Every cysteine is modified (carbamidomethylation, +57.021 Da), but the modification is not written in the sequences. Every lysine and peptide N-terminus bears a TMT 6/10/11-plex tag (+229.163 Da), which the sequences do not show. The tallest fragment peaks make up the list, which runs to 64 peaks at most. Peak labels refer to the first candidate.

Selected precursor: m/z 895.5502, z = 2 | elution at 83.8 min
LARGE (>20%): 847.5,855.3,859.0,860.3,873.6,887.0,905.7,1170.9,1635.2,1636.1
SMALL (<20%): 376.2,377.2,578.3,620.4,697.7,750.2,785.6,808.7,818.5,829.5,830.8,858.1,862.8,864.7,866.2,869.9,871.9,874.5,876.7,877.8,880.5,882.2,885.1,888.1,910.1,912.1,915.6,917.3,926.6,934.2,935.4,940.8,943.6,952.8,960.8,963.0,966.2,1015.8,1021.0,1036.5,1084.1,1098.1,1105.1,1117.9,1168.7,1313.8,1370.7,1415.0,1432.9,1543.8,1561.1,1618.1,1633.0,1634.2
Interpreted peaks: 376.2 y1; 578.3 y3; 847.5 y6; 960.8 y7; 1170.9 y9; 620.4 b3; 943.6 b6; 1313.8 b10; 1415.0 b11; 829.5 y6-H2O; 926.6 b6-NH3; 915.6 a6; 887.0 p-H2O^2
Candidate: FSRPLLPATTTK [secure, 99%]
Modifications: only the fixed ones
Chemical formula: C77[13C]8H142N18[15N]2O21
Mass error: -0.5 ppm
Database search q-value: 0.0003
Source protein: PH and SEC7 domain-containing protein 3 (PSD3, Q9NYI0)
Species: Homo sapiens
Precursor neutral mass: 1789.086 Da

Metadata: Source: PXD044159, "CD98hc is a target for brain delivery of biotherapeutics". Sample: Homo sapiens. Brain capillaries lysed in DDM buffer, sonicated, reduced/alkylated, TCA-precipitated, LysC/trypsin digested, TMT 10-plex labelled, pooled, high-pH reversed-phase fractionated into 8 fractions; LC-MS2/MS3 on Orbitrap Fusion. Protease used: trypsin. Instrument: Orbitrap Fusion (fragmentation by CID). Fragment m/z values are accurate only to about 0.5.